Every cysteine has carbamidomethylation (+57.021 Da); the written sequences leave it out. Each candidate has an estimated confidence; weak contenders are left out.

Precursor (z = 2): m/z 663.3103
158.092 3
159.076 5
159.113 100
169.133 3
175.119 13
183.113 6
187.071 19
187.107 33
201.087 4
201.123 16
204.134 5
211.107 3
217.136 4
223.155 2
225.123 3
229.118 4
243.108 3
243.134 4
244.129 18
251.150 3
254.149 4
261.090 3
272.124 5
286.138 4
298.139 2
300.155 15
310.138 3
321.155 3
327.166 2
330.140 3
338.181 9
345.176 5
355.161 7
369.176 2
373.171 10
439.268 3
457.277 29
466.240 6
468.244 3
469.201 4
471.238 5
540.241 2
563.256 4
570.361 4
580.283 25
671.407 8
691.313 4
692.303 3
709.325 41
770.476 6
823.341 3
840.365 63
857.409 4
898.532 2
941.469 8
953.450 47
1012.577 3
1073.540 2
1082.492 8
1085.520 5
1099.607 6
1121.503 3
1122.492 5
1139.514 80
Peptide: SVGELMENQYR
Chance of being right: 0.99
Modifications: none; Mass error: -1.6 ppm; Residues whose order the peaks leave open: S1-V2
Interpreted peaks:
159.113,a2
1139.514,y9
840.365,y6
953.450,y7
709.325,y5
187.107,b2
580.283,y4
187.071,int(GE)
244.129,b3
300.155,int(GEL)
175.119,y1
373.171,b4
338.181,y2
1082.492,y8
466.240,y3
159.076,int(GE-CO)
345.176,a4
1122.492,y9-NH3
563.256,y4-NH3
243.134,int(EL)
691.313,y5-H2O
286.138,int(VGE)
243.108,int(NQ)
468.244,b5-H2O
1121.503,y9-H2O
692.303,y5-NH3
225.123,int(EL-H2O)
823.341,y6-NH3
321.155,y2-NH3
261.090,int(ME)
158.092,y1-NH3

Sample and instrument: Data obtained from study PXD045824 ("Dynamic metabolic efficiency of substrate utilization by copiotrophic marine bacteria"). Organisms in this study: Alteromonas macleodii and Ruegeria pomeroyi DSS-3. Protein digestion was performed with trypsin. Recorded on Orbitrap Fusion.